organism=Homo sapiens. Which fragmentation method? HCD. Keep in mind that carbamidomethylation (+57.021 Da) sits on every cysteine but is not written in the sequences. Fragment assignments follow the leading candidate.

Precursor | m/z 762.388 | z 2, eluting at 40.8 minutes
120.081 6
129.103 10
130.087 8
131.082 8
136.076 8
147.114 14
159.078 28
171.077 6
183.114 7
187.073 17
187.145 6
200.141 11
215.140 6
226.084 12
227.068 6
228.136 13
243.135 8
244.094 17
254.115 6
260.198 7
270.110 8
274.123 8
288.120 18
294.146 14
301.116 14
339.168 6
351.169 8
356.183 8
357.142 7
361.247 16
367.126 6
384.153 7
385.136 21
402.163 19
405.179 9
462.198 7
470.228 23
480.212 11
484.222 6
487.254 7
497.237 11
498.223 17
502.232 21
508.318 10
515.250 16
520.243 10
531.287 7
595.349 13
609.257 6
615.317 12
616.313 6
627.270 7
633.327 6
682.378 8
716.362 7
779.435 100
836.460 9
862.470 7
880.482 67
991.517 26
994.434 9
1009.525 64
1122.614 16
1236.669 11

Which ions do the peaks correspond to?
147.11 y1 +K | 260.20 y2 +I | 361.25 y3 +T | 508.32 y4 +F | 595.35 y5 +S | 682.38 y6 +S | 779.44 y7 +P | 880.48 y8 +T | 1009.53 y9 +E | 1122.61 y10 +L | 159.08 b2 +TG | 288.12 b3 +E | 402.16 b4 +N | 515.25 b5 +L | 129.10 y1-H2O | 130.09 y1-NH3 | 862.47 y8-H2O | 991.52 y9-H2O | 270.11 b3-H2O | 384.15 b4-H2O | 385.14 b4-NH3 | 497.24 b5-H2O | 498.22 b5-NH3 | 627.27 b6-NH3 | 131.08 a2 | 487.25 a5 | 187.07 GE internal | 187.15 TI-CO internal | 200.14 NL-CO internal | 215.14 TI internal | 226.08 EN-H2O internal | 228.14 NL internal | 243.14 LE internal | 244.09 EN internal | 301.12 GEN internal | 520.24 PSSFT internal | 633.33 PSSFTI internal | 120.08 imm. F

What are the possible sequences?
TGENLETPSSFTIK
Estimated confidence: 99%